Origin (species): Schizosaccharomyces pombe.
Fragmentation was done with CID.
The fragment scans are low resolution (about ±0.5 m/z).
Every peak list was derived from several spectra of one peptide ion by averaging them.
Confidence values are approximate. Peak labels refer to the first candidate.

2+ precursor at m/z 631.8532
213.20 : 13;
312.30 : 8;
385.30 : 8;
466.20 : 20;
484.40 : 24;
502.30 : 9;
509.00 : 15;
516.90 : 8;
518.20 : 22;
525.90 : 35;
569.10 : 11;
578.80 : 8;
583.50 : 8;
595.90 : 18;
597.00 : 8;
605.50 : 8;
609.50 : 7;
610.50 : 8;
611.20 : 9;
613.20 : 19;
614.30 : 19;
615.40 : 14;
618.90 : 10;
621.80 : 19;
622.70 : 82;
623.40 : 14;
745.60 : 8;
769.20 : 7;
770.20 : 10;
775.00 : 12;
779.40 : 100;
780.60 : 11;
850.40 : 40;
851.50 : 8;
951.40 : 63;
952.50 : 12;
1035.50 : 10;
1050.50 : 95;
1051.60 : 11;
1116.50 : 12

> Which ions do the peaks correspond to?
y4 518.20
y6 +FN 779.40
y7 +A 850.40
y8 +T 951.40
y9 +V 1050.50
y9(2+) 525.90
b2 +LV 213.20
b3 +V 312.30
b5 +TA 484.40
b10 1116.50
y5-H2O 614.30
y9-H2O(2+) 516.90
b5-H2O 466.20
a4 385.30
parent-H2O(2+) 622.70
y6 13C 780.60
y7 13C 851.50
y8 13C 952.50
y9 13C 1051.60

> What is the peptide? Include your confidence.
- LVVTAFNELEK (0.99)

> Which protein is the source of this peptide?
RQC trigger complex helicase rqt2 (rqt2, O60072), residues 1594 to 1604.

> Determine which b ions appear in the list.
b2, b3, b5 and b10.